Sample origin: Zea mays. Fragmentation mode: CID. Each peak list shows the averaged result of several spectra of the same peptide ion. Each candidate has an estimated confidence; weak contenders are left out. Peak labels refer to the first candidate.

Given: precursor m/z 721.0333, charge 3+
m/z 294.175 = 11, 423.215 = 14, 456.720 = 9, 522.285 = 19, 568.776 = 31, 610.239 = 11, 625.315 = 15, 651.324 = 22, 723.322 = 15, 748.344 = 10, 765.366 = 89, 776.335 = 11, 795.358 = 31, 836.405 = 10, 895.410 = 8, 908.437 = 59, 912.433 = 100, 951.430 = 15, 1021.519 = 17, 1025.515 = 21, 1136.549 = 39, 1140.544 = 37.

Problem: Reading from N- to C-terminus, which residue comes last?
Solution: K, lysine.

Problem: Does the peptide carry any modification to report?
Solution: No modification to report.

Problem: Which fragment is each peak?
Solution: [(294.175, "y2 +FK"), (423.215, "y3 +E"), (522.285, "y4 +V"), (651.324, "y5 +E"), (765.366, "y6 +N"), (912.433, "y7 +F"), (456.720, "y7^2"), (1025.515, "y8 +L"), (1140.544, "y9 +D"), (795.358, "b7"), (908.437, "b8 +L"), (1021.519, "b9 +L"), (1136.549, "b10 +D"), (568.776, "b10^2"), (625.315, "b11^2 +L"), (748.344, "y6-17"), (895.410, "y7-17"), (610.239, "internal-PYYAD"), (723.322, "internal-PYYADL")]

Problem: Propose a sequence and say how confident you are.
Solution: GKPYYADLLDLFNEVEFK (secure)

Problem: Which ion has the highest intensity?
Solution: m/z 912.433: y7, the last 7 residues (FNEVEFK), charge 1+.

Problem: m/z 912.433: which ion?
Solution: m/z 912.433, ion y7, the last 7 residues (FNEVEFK), charge 1+.

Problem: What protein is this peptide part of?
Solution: Farnesyl pyrophosphate synthase (FPS, P49353), residues 147 to 164.